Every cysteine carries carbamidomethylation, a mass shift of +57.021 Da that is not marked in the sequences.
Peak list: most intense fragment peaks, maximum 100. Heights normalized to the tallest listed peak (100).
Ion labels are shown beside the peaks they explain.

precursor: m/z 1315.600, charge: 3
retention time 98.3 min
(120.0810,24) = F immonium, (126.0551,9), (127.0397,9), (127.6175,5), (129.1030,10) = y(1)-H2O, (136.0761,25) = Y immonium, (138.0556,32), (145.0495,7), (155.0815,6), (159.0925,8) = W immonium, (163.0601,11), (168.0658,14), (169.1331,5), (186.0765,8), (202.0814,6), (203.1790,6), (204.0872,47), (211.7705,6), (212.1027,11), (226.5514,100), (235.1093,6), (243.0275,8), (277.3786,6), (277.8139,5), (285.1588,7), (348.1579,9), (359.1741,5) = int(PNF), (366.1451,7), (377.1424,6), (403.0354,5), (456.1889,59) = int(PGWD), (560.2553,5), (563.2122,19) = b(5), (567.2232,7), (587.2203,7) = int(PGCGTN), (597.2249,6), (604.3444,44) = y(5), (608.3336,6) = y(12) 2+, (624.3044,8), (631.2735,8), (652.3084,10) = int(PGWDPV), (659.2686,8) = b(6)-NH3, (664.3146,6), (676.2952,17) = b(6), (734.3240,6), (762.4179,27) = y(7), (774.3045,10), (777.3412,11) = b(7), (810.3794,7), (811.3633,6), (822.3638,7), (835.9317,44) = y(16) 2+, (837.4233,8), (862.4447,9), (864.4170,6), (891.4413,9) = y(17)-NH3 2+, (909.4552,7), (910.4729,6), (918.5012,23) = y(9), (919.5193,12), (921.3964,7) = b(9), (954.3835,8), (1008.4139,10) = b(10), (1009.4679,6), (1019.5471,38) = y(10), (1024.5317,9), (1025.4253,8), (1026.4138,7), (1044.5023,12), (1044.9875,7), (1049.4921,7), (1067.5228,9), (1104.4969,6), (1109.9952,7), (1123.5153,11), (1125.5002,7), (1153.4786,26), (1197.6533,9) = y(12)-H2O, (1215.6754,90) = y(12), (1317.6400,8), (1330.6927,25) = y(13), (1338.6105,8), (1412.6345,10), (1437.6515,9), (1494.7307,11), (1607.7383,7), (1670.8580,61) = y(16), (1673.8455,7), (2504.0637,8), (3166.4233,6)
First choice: DAFNDITSGSNPGCGTNGFYAQPGWDPVTGVGTPNFVK
Confidence in the match: probable, 90%
Mods: only the fixed ones; Molecular formula: C174H250N46O58S; Monoisotopic mass: 3943.7748 Da; Explained intensity: 47%; Bond coverage: 12 of 37; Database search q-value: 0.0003; From protein: tripeptidyl-peptidase II (FOMPIDRAFT_1025983, S8DUL5); Location: 606-643; Measured neutral mass: 3943.778 Da

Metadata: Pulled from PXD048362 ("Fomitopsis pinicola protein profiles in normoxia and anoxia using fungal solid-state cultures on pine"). Sampled organism(s): Fomitopsis pinicola. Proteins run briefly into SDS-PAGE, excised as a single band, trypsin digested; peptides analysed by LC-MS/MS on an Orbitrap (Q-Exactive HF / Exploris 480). Proteins were proteolysed with trypsin. The instrument used was Orbitrap Exploris 480.